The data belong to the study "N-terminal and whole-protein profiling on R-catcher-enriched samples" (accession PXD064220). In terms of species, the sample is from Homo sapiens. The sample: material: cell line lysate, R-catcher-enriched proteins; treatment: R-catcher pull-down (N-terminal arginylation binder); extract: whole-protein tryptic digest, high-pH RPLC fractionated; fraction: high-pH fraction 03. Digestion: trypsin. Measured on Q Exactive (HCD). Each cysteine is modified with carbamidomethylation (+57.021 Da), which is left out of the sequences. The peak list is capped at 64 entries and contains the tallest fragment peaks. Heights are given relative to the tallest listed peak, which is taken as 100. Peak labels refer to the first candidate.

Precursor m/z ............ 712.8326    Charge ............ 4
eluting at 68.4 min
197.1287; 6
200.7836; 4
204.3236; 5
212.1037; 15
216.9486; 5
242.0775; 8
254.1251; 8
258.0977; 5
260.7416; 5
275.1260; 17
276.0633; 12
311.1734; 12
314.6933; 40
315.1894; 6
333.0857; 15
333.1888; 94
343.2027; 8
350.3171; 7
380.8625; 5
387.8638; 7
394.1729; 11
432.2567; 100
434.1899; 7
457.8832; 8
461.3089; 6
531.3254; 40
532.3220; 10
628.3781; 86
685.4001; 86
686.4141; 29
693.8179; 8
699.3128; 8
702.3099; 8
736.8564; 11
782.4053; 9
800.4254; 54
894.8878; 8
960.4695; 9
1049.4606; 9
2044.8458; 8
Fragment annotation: 333.1888 y3 +GTR | 432.2567 y4 +V | 531.3254 y5 +V | 628.3781 y6 +P | 314.6933 y6++ | 685.4001 y7 +G | 343.2027 y7++ | 693.8179 y13-H2O++ | 197.1287 int(PV) | 212.1037 int(PN) | 276.0633 int(CD) | 311.1734 int(PNV) | 333.0857 int(CDG) | 699.3128 int(PNVICD)
Call: AQEAPRNMVHPNVICDGCNGPVVGTR
Est. probability: 0.60